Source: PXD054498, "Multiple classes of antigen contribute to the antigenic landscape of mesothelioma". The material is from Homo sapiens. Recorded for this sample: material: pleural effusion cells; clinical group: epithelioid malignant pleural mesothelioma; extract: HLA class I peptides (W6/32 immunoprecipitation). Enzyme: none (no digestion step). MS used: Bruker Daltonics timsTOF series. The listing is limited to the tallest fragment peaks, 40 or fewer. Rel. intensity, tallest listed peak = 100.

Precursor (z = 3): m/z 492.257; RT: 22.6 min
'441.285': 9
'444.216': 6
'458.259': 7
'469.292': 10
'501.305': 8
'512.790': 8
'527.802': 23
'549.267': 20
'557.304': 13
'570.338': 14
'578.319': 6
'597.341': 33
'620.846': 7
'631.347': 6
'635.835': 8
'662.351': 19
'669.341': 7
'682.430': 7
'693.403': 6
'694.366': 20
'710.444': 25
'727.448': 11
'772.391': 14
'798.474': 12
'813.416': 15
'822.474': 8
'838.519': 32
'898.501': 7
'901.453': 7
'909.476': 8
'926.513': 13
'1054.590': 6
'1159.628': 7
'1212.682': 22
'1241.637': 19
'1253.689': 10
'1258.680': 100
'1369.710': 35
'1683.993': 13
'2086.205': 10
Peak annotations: y(4)+ (549.267), y(5)+ (662.351), y(10)+ (1258.680), y(11)++ (694.366), b(4)+ (444.216), b(5)+ (557.304), b(7)+ (813.416), b(8)+ (926.513), b(9)+ (1054.590), b(9)++ (527.802), b(11)++ (635.835), y(6)-H2O+ (772.391), y(7)-NH3+ (901.453), y(10)-NH3+ (1241.637), y(10)-H2O++ (620.846), y(11)-H2O+ (1369.710), b(8)-NH3+ (909.476), a(8)+ (898.501), int LKSE (458.259), int ARIQ (469.292)
Potential peptides:
* SEARIQQLKSEW, firm, 99%
Modifications: none | Formula: C64H103N19O21 | Calculated monoisotopic mass: 1473.7576 Da | Share of listed intensity explained: 59% | Bond coverage: 8 of 11 | Protein match: SUN domain-containing protein 2 (SUN2, Q9UH99) | Taxon: Homo sapiens | Stretches of unproven order: A3-R4, S10-E11